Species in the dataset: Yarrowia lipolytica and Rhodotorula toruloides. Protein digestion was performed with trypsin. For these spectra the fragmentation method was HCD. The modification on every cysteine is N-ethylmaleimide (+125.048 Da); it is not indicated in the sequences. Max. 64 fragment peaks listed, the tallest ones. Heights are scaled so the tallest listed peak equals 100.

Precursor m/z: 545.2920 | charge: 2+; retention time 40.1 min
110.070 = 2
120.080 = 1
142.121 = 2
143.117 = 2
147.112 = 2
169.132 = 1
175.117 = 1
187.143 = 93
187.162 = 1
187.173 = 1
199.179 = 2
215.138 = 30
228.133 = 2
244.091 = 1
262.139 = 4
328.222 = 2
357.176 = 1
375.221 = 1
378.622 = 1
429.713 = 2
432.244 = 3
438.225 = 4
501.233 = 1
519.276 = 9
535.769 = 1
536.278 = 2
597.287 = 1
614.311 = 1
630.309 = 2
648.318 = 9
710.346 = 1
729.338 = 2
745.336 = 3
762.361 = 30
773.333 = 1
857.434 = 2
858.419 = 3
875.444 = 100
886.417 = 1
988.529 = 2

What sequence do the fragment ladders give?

The precursor sits at m/z 545.2920 with charge 2+, so the neutral mass is 1088.569 Da.

With water plus a proton (19.018) as the starting point, the y ladder from the C-terminus reads:
y1 147.112: +128.094 = K
y2 262.139: +115.027 = D
y3 375.221: +113.082 = L/I
y4 432.244: +57.023 = G
y5 519.276: +87.032 = S
y6 648.318: +129.042 = E
y7 762.361: +114.043 = N
y8 875.444: +113.083 = L/I
y9 988.529: +113.085 = L/I
Remainder from the last y ion to MH+: 101.05 = T

For the b series, read from the N-terminus and start from a proton (1.007):
b2 215.138: +214.131 = a gap that fits L/I + T (order open)
b3 328.222: +113.084 = L/I

The matched sequence, TILNESGIDK, has a theoretical mass of 1088.571 Da. The masses do not tell L from I, so that choice is not read from the ladders.

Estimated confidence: high, 99%
Explained peaks:
y1	147.11
a2	187.14
b2	215.14
int LN	228.13
int NE	244.09
y2	262.14
b3	328.22
int LNE	357.18
y3	375.22
y8-NH3^2	429.71
y4	432.24
y8^2	438.23
y5	519.28
y6-H2O	630.31
y6	648.32
y7-NH3	745.34
y7	762.36
y8-H2O	857.43
y8-NH3	858.42
y8	875.44
y9	988.53